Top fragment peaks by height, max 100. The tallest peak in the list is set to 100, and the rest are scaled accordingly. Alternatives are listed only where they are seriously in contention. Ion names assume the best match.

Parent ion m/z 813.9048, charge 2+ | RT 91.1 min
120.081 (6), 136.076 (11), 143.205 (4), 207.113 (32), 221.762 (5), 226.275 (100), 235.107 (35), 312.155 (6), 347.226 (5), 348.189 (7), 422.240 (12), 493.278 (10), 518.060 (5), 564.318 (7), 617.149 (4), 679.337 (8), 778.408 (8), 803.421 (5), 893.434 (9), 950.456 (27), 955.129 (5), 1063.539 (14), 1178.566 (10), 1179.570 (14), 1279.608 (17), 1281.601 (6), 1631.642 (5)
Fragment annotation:
| m/z | ion |
|---|---|
| 422.240 | y4 |
| 493.278 | y5 |
| 564.318 | y6 |
| 679.337 | y7 |
| 778.408 | y8 |
| 893.434 | y9 |
| 950.456 | y10 |
| 1063.539 | y11 |
| 1178.566 | y12 |
| 1279.608 | y13 |
| 235.107 | b2 |
| 348.189 | b3 |
| 207.113 | a2 |
| 120.081 | immonium F |
| 136.076 | immonium Y |
| 1179.570 | y12 M+1 |
Shortlist: {"AYLTDLGDVDAAGFAK": "99%"}
Modified residues: none
Formula: C73H111N17O25
Theoretical neutral mass: 1625.7937 Da
Backbone bonds with an ion: 11 of 15
Species: Chlamydomonas reinhardtii
Precursor neutral mass: 1625.795 Da
Order not shown by the fragments: A1-Y2, G13-K16

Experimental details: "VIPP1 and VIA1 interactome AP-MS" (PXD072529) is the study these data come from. Species in the dataset: Synechocystis sp. PCC 6803 and Chlamydomonas reinhardtii. The sample: extract: co-immunoprecipitation eluate, in-gel trypsin digest. Digestion was done with trypsin. Acquired with HCD fragmentation.